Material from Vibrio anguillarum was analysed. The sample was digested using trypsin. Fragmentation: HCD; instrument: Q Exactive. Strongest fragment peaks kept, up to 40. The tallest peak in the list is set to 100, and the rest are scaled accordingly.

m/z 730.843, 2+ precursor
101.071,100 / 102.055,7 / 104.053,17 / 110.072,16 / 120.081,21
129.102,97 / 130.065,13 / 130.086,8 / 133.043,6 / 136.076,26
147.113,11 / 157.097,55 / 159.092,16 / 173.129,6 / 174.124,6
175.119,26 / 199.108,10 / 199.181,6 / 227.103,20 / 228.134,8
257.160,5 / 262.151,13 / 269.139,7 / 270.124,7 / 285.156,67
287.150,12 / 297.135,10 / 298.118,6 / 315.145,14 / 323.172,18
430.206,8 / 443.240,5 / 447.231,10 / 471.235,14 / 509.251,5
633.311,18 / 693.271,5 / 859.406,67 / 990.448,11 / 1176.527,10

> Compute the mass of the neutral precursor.
By the relation M = (m/z − 1.00728) × 2, M is 1459.671 Da.

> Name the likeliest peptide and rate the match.
GVQWMPEWGQSR
Reliability: secure

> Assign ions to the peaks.
y1 175.119
y2 262.151
y4 447.231
y5 633.311
y7 859.406
y7 2+ 430.206
y8 990.448
y9 1176.527
b2 157.097
b3 285.156
b4 471.235
a2 129.102
a3 257.160
a4 443.240
int(PE-CO) 199.108
int(PE) 227.103
int(VQ) 228.134
int(QW-CO) 287.150
int(QW) 315.145
imm Q 101.071
imm E 102.055
imm M 104.053
imm W 159.092

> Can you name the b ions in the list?
b2, b3 and b4.

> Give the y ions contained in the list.
y1, y2, y4, y5, y7, y8 and y9.

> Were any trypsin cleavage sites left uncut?
Count: 0.